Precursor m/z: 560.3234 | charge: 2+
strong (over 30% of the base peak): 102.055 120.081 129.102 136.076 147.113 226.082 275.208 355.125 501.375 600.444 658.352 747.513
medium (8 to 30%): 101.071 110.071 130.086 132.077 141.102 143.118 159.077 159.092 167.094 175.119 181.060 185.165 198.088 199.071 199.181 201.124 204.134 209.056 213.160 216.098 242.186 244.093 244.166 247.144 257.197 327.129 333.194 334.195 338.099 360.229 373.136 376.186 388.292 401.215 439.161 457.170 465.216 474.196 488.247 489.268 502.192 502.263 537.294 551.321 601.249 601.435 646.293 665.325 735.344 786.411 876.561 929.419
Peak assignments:
* 147.113 = y1
* 275.208 = y2
* 388.292 = y3
* 501.375 = y4
* 600.444 = y5
* 747.513 = y6
* 876.561 = y7
* 244.093 = b2
* 373.136 = b3
* 129.102 = y1-H2O
* 130.086 = y1-NH3
* 257.197 = y2-H2O
* 226.082 = b2-H2O
* 355.125 = b3-H2O
* 502.192 = b4-H2O
* 102.055 = a1
* 216.098 = a2
* 551.321 = p-H2O(2+)
* 185.165 = internal-VL-CO
* 213.160 = internal-VL
* 242.186 = internal-IK
* 247.144 = internal-FV
* 360.229 = internal-FVL
* 376.186 = internal-EFV
* 489.268 = internal-EFVL
* 120.081 = immonium F
Top candidate: ENEFVLIKK (very high, 98%)
PTMs: none
Molecular formula: C52H86N12O15
Calculated monoisotopic mass: 1118.6336 Da
Precursor mass error: -1.2 ppm
Backbone bonds with an ion: 7 of 8
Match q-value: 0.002
Neutral mass: 1118.632 Da
Order not fixed by the main ion series: E1-N2

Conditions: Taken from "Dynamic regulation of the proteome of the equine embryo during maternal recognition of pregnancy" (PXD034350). Sample origin: Equus caballus. Sample conditions: material: embryo (conceptus). The protease here was trypsin. MS instrument: Q Exactive HF | fragmentation: HCD.